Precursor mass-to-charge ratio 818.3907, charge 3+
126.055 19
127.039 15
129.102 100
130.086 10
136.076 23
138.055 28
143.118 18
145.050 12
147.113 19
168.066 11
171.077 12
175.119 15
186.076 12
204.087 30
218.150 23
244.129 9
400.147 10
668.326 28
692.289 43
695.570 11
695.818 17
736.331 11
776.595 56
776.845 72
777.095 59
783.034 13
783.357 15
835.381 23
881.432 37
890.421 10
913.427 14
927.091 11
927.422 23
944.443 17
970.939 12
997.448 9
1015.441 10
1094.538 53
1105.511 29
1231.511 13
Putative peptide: KDDFGEPPESEKPTSEEYAVAK, 90%
Mods: none
Monoisotopic mass: 2452.1282 Da
Bonds covered: 7 of 21
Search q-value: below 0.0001
Protein: Translocation protein SEC62 (A0A8R2AH69)
Assignments: {"y1-H2O": 129.102, "y1-NH3": 130.086, "imm. Y": 136.076, "y1": 147.113, "b3-H2O++": 171.077, "y2": 218.150, "b2": 244.129, "int PPESEK": 668.326, "b6": 692.289, "y16++": 881.432, "b9": 1015.441, "y10": 1094.538, "y20++": 1105.511, "b11": 1231.511}

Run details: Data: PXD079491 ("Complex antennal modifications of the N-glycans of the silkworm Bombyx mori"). Species of origin: Bombyx mori. Sample conditions: extract: HILIC glycopeptide enrichment, trypsin in-solution digest. Proteins were proteolysed with trypsin. Spectra from Q Exactive HF, fragmentation method HCD.